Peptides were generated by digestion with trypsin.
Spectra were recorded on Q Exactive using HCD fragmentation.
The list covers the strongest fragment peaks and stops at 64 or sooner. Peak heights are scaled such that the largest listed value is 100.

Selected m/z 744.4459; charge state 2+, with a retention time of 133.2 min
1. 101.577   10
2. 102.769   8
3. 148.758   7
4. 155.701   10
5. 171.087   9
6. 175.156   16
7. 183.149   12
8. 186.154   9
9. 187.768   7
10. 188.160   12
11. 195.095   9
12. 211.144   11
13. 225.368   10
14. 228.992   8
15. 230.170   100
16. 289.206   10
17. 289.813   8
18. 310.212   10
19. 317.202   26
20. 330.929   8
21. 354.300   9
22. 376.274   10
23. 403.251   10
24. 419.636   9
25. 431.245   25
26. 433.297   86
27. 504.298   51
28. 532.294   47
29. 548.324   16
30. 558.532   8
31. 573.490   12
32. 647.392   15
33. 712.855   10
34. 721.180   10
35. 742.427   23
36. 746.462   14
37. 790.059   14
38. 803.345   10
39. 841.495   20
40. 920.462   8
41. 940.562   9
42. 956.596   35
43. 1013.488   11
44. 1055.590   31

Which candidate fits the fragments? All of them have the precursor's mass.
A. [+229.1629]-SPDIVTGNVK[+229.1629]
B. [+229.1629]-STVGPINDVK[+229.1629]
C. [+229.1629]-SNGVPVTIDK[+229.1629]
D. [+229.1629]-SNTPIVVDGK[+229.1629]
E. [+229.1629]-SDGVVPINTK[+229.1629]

[+229.1629]-SNTPIVVDGK[+229.1629] (D).

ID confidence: 99%
Fragment matches: 183.149 -> int(PI-CO); 211.144 -> int(PI); 230.170 -> tag ion; 289.206 -> a1; 310.212 -> int(PIV); 317.202 -> b1; 376.274 -> y1; 403.251 -> a2; 431.245 -> b2; 433.297 -> y2; 504.298 -> a3; 532.294 -> b3; 548.324 -> y3; 647.392 -> y4; 742.427 -> b5; 746.462 -> y5; 841.495 -> b6; 940.562 -> b7; 956.596 -> y7; 1055.590 -> b8